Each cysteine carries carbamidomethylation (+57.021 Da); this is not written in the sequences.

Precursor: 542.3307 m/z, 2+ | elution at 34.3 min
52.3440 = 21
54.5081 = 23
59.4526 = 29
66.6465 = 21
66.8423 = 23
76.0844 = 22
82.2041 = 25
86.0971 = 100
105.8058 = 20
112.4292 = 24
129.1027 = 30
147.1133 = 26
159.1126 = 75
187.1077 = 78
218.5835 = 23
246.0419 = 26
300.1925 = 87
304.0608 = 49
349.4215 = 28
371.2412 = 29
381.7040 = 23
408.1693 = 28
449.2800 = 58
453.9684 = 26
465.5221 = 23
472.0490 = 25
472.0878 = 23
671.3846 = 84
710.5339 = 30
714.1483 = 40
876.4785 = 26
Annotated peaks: 371.2412 [y3 +PVR], 671.3846 [y6 +DGK], 449.2800 [y8^2 +II], 187.1077 [b2 +SV], 300.1925 [b3 +I], 159.1126 [a2], 86.0971 [imm L/I]
Peptide: SVIIDGKPVR - 0.90
Modifications: none
Formula: C48H86N14O14
Calculated monoisotopic mass: 1082.6448 Da
Precursor mass error: +1.9 ppm
Bonds covered: 4 of 9
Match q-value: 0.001
Protein's organism: Cryptococcus neoformans

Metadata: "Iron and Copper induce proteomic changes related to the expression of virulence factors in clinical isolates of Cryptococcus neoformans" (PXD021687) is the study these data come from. Derived from Cryptococcus neoformans VNI. The sample: strain: clinical isolate 2807 (VNI); material: cytoplasmic protein extract of yeast cells; medium: minimal medium. Proteins were cut into peptides with trypsin. Which instrument? Q Exactive HF.